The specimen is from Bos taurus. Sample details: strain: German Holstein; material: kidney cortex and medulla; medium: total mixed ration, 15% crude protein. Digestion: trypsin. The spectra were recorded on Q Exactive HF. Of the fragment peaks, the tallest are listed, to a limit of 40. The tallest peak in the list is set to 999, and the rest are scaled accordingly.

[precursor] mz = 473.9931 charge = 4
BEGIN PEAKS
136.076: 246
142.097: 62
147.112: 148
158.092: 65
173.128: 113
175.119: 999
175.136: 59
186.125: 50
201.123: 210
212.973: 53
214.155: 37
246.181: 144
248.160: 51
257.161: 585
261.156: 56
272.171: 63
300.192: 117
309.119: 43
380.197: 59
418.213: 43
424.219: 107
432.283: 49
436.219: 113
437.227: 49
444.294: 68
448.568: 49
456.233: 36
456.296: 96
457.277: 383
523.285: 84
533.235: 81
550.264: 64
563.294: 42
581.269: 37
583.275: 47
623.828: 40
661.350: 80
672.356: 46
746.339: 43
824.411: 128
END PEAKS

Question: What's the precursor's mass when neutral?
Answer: 1891.943 Da; that is (m/z − 1.00728) times 4.

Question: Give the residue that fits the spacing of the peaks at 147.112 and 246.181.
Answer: Between the peaks lies a gap of 99.069, matching valine (V), for which the residue mass is 99.068.

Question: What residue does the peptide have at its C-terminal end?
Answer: Lysine, written K.

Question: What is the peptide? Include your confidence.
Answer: KGSYNPATHIYTAQDVK
Conf.: secure, 99%

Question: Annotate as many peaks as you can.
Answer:
| m/z | ion |
|---|---|
| 147.112 | y1 |
| 246.181 | y2 |
| 661.350 | y6 |
| 824.411 | y7 |
| 623.828 | y11++ |
| 672.356 | y12++ |
| 448.568 | y12+++ |
| 186.125 | b2 |
| 436.219 | b4 |
| 550.264 | b5 |
| 418.213 | b4-H2O |
| 533.235 | b5-NH3 |
| 136.076 | imm Y |

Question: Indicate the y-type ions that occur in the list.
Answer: y1, y2, y6, y7, y11 and y12.